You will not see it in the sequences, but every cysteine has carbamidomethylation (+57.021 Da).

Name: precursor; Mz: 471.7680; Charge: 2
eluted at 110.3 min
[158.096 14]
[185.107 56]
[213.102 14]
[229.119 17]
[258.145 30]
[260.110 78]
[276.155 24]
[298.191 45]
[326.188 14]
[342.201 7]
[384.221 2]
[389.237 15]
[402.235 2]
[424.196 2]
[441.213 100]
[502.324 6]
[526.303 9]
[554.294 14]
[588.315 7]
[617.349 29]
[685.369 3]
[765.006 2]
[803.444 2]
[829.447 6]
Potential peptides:
1. [Delta:H(2)C(2)]-IWDIIEK	90%
Calculated monoisotopic mass: 941.5222 Da; Precursor error: -0.8 ppm; Share of listed intensity explained: 63%; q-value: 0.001; Neutral mass: 941.521 Da
Ions assigned: 441.213: b3 | 298.191: a2 | 258.145: y2-H2O | 617.349: y5 | 276.155: y2 | 229.119: int. DI | 389.237: y3 | 554.294: b4 | 326.188: b2 | 526.303: a4 | 342.201: int. DII | 502.324: y4 | 803.444: y6

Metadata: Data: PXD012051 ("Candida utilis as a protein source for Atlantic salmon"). Organism: Salmo salar. The sample: material: blood plasma. Proteins were cut into peptides with trypsin. Instrument = Q Exactive.